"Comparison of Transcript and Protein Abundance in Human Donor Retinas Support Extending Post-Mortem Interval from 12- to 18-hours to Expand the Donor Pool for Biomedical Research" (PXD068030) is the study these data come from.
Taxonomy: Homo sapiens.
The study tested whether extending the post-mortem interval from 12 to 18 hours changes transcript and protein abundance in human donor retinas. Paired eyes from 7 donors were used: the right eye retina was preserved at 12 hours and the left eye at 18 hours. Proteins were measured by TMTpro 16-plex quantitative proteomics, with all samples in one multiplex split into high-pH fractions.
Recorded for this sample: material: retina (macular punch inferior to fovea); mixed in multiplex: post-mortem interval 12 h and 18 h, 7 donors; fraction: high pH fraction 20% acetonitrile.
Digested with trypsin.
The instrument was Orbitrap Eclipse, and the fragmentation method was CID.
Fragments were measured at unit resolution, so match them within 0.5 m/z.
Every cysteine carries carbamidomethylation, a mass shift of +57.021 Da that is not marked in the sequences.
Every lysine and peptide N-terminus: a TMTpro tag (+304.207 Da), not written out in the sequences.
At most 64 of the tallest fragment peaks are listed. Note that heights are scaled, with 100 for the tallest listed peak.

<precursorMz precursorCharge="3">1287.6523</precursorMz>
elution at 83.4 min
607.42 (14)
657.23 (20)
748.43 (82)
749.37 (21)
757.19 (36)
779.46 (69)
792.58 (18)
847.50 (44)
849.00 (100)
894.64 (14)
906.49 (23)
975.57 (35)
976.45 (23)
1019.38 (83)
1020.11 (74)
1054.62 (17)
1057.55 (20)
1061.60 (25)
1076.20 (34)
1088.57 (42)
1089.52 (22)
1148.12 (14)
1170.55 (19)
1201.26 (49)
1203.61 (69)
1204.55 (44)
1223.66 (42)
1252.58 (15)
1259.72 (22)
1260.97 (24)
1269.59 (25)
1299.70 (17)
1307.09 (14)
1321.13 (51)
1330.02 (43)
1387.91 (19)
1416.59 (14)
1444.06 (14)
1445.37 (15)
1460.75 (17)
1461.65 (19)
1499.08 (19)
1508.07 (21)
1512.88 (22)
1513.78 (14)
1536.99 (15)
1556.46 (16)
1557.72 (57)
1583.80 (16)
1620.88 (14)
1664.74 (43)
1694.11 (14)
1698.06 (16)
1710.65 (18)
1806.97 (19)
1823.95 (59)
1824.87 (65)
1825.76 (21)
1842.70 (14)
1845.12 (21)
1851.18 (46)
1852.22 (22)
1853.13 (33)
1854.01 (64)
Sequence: NDVDVQIDQESYLPEDIAGGVEIYN(deam)GDRK
Match confidence: 90%
Monoisotopic mass: 3859.9249 Da
Matched intensity: 62%
Stretches of unproven order: N1-D2, V3-D4, Q9-E10, S11-Y12, P14-E15, G19-V21, G26-D27, R28-K29
Fragment matches:
607.42 y2+
748.43 b4+
749.37 b4+ M+1
757.19 y11++
779.46 y4+
792.58 y12++
847.50 b5+
849.00 y13++
894.64 y5+
906.49 y14++
975.57 b6+
976.45 b6+ M+1
1019.38 y16++
1057.55 y6+
1076.20 y17++
1088.57 b7+
1089.52 b7+ M+1
1170.55 y7+
1201.26 y19++
1203.61 b8+ or b19++
1299.70 y8+
1330.02 y21++
1444.06 y23++
1460.75 b10+
1461.65 b10+ M+1
1508.07 y24++
1512.88 y11+
1513.78 y11+ M+1
1557.72 y25++
1583.80 y12+
1664.74 y27++
1806.97 b13-NH3+
1823.95 b13+
1824.87 b13+ M+1